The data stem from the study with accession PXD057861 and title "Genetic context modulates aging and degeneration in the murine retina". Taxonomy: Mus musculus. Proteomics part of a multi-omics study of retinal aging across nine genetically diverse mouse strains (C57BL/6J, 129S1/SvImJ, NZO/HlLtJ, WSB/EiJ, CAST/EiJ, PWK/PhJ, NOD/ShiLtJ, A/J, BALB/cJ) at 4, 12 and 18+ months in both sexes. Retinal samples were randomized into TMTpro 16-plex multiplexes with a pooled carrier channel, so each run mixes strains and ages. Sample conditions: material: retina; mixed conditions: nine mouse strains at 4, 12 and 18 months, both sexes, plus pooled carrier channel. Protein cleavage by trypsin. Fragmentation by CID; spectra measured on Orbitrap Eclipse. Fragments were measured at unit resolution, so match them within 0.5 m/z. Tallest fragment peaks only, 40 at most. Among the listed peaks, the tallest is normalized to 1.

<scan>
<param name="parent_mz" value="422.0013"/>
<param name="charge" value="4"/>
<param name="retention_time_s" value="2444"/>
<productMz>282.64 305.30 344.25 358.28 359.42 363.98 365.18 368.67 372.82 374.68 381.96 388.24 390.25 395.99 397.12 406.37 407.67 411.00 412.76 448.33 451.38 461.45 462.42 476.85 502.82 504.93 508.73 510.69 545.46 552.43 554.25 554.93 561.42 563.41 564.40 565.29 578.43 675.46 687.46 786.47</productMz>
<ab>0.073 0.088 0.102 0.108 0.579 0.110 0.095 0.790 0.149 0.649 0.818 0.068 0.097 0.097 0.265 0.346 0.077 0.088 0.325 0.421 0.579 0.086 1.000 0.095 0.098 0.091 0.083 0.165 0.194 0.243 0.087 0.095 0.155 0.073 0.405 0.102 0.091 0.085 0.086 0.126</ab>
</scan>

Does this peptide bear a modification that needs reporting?
Yes; a TMTpro tag on the N-terminus, carbamidomethylation on C2 and a TMTpro tag on K9.

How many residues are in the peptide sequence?
A total of 9 residues.

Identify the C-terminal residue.
K (lysine).

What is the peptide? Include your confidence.
[+304.2071]-LC[+57.0215]HAHPTLK[+304.2071]
Est. probability: 99%
Could also be: none

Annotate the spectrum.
{"y2++": 282.64, "b3++": 358.28, "b7+++": 374.68, "y4++": 381.96, "a1": 390.25, "y1": 451.38, "b5++": 462.42, "b6++": 510.69, "b7-H2O++": 552.43, "y7++": 554.25, "b7++": 561.42, "y2": 564.40, "y2 iso1": 565.29, "b2": 578.43, "a3": 687.46, "b4": 786.47}

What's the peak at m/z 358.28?
At m/z 358.28 the ion is b3++, which denotes the first 3 residues (LCH), charge 2+.

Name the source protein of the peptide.
Acyl-coenzyme A thioesterase 11 (Acot11, Q8VHQ9), residues 258 to 266.